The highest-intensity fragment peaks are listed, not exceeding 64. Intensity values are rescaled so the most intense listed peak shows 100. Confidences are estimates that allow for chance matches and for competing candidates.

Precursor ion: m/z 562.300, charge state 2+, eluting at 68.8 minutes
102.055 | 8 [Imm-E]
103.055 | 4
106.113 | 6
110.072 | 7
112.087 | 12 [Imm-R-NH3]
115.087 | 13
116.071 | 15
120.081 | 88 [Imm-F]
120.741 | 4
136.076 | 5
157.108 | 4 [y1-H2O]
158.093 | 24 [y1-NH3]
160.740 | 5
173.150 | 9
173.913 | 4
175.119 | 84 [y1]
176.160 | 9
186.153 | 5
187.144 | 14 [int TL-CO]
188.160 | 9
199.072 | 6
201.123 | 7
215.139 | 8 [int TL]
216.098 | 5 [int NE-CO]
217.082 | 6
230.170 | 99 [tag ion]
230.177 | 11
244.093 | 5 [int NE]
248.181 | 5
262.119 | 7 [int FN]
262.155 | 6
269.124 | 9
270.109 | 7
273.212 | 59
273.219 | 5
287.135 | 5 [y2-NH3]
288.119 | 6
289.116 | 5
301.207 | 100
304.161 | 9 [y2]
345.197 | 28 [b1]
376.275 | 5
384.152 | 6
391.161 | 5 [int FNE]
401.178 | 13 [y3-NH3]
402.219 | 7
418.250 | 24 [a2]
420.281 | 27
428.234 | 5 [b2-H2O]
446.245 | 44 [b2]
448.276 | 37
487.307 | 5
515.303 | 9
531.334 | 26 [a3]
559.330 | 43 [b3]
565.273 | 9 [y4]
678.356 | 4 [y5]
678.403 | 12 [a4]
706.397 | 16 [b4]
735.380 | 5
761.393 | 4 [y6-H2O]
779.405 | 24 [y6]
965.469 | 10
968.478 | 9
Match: (tmt)-DTLFNER (prob. 99%)
Modified residues: a TMT 6/10/11-plex tag on the N-terminus
Formula: C46[13C]4H79N12[15N]O16
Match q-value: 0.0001
Protein: RE25723p (Dmel\CG8173, Q9VX24)
Location: 72-78
Taxon: Drosophila melanogaster
Observed mass: 1122.585 Da
Residues the ladder does not order: none

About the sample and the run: Species: Drosophila melanogaster. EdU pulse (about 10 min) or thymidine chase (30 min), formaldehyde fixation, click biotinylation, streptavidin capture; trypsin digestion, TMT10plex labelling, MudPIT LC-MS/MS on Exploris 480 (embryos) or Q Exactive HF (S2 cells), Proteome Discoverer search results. Cleaved with trypsin. MS2 fragmentation method: HCD.